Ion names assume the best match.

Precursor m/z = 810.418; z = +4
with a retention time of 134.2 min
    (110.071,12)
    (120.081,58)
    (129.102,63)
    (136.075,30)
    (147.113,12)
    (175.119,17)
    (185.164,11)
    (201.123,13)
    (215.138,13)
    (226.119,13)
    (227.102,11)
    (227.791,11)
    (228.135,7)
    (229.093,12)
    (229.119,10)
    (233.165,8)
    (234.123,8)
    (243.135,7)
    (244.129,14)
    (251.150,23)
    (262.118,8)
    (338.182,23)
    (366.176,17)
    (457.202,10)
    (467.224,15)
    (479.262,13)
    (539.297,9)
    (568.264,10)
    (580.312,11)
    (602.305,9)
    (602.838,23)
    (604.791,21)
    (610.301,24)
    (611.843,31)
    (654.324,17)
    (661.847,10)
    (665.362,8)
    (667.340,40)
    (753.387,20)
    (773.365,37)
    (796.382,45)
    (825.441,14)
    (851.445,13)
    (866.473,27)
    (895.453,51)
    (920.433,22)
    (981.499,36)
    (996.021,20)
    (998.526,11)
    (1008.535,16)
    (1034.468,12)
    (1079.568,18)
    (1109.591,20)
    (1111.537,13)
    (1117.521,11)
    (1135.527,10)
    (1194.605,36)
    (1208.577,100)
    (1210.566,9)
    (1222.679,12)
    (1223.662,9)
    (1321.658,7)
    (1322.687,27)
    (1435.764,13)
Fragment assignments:
mz,ion
110.071,immonium H
120.081,immonium F
136.075,immonium Y
175.119,y1
201.123,internal SI
215.138,internal TL
228.135,internal LN
229.093,internal NN
229.119,internal DL
234.123,internal FN-CO
243.135,internal IE
244.129,internal KD
251.150,b2
262.118,internal FN
338.182,y2
366.176,b3
457.202,internal NNID
467.224,y3
479.262,b4
568.264,b9++
580.312,y4
610.301,b5
661.847,y11++
667.340,y5
773.365,b6
796.382,y6
825.441,y14++
895.453,y7
920.433,b7
996.021,y17++
1008.535,y8
1034.468,b8
1079.568,y9
1117.521,b9-H2O
1135.527,b9
1194.605,y10
1321.658,b23-NH3++
1322.687,y11
1435.764,y12
Possible peptides: {"LHDLMYFNTLNNIDVIKDAIVESIEYR": "99%"}
Formula: C146H228N36O45S | Matched intensity: 59% | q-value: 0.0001 | Source protein: Cytosolic phospholipase A2 (Pla2g4a, P47713) | Order taken from the database: L1-H2, N11-I13, D14-V15

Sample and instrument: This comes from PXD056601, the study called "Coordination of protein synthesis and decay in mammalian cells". Organism: Mus musculus. Protease used: trypsin. Peptides were fragmented with HCD and the spectra were recorded on Orbitrap Exploris 480.